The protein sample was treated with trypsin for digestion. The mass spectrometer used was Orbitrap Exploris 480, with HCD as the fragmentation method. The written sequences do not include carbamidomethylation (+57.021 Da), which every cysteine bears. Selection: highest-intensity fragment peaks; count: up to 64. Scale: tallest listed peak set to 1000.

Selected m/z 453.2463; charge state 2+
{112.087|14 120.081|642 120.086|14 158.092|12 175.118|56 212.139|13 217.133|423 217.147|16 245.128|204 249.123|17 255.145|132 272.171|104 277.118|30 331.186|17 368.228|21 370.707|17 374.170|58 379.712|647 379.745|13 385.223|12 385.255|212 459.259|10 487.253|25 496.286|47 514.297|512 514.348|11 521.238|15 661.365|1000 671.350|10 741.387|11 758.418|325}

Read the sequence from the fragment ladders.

The precursor, m/z 453.2463 with charge state 2+, has neutral mass 904.478 Da.

y series read C-terminus first; origin at water plus a proton (19.018):
y1 175.118: +156.100 = R
y2 272.171: +97.053 = P
y3 385.255: +113.084 = L/I
y4 514.297: +129.042 = E
y5 661.365: +147.068 = F
y6 758.418: +97.053 = P
Beyond the last y ion, up to the whole peptide (MH+): 147.07 = F

b ions in order from the N-terminus, measured from a proton (1.007):
b2 245.128: +244.121 = a gap that may be F + P, or L/I + M (this step gives no order)
b4 521.238: +276.110 = a gap that may be E + F (this step gives no order)
What is left from the last b ion to MH+ less water: 366.24 = residues not identified by this step

The peptide comes out as FPFELPR, calculated mass 904.481 Da. The mass differences alone cannot distinguish L from I.

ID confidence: near certain, 99%
Interpreted peaks: 175.12: y1 | 272.17: y2 | 385.26: y3 | 514.30: y4 | 661.37: y5 | 331.19: y5++ | 758.42: y6 | 379.71: y6++ | 245.13: b2 | 521.24: b4 | 158.09: y1-NH3 | 255.15: y2-NH3 | 368.23: y3-NH3 | 496.29: y4-H2O | 741.39: y6-NH3 | 370.71: y6-H2O++ | 217.13: a2 | 249.12: int. FE-CO | 277.12: int. FE | 374.17: int. PFE | 487.25: int. PFEL | 112.09: imm(R-NH3) | 120.08: imm(F)